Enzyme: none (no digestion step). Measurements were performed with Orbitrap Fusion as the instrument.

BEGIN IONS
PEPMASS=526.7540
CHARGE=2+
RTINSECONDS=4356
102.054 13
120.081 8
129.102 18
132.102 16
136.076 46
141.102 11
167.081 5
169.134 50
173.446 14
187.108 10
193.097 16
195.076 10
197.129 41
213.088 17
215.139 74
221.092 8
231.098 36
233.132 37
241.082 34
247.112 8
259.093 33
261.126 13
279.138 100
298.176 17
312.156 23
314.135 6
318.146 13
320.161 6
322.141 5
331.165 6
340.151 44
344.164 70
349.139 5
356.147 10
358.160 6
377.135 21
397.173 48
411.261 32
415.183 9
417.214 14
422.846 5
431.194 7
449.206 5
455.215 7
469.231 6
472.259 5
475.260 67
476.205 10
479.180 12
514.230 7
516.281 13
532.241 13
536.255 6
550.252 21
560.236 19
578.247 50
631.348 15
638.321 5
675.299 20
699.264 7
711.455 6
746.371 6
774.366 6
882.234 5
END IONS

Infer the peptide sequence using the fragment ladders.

With a charge of 2+, the precursor at m/z 526.7540 amounts to 1051.493 Da as a neutral molecule.

y ladder, read from the C-terminal end, beginning with water plus a proton (19.018):
y1 132.102: +113.084 = L/I
y2 279.138: +147.036 = M(+15.99)
y4 475.260: +196.122 = a gap (could be P + V, in either order)
y5 638.321: +163.061 = Y
Last y -> MH+ (whole peptide): 414.18 = a gap, left open

b series (read from the N-terminus; start 1.007, a proton):
b2 259.093: +258.086 = perhaps E + E
b3 358.160: +99.067 = V
b4 415.183: +57.023 = G
b5 578.247: +163.064 = Y
b6 675.299: +97.052 = P
b7 774.366: +99.067 = V
Step from the final b ion to the whole peptide (MH+ - H2O): 260.12 = a gap (could be L/I + M(+15.99), or P + Y, in either order)

Partial sequence: [258.086]VGYPVM(+15.99)L. Read L as L or I.

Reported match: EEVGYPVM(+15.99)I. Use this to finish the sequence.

- EE: calculated 258.085, observed 258.086
The whole peptide comes to 1051.490 Da, against 1051.493 measured.

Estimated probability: 0.99
Ions assigned: 102.054 a1+; 132.102 y1+; 136.076 immonium Y; 169.134 int(PV-CO); 193.097 int(GY-CO); 197.129 int(PV); 215.139 y2-CH4SO+; 221.092 int(GY); 231.098 a2+; 241.082 b2-H2O+; 247.112 int(VM(+15.99)); 259.093 b2+; 261.126 y2-H2O+; 279.138 y2+; 318.146 int(GYP); 320.161 int(VGY); 340.151 b3-H2O+; 344.164 int(PVM(+15.99)); 358.160 b3+; 397.173 b4-H2O+; 411.261 y4-CH4SO+; 415.183 b4+; 417.214 int(VGYP); 449.206 int(EVGY); 475.260 y4+; 550.252 a5+; 560.236 b5-H2O+; 578.247 b5+; 631.348 y6-CH4SO+; 638.321 y5+; 675.299 b6+; 746.371 a7+; 774.366 b7+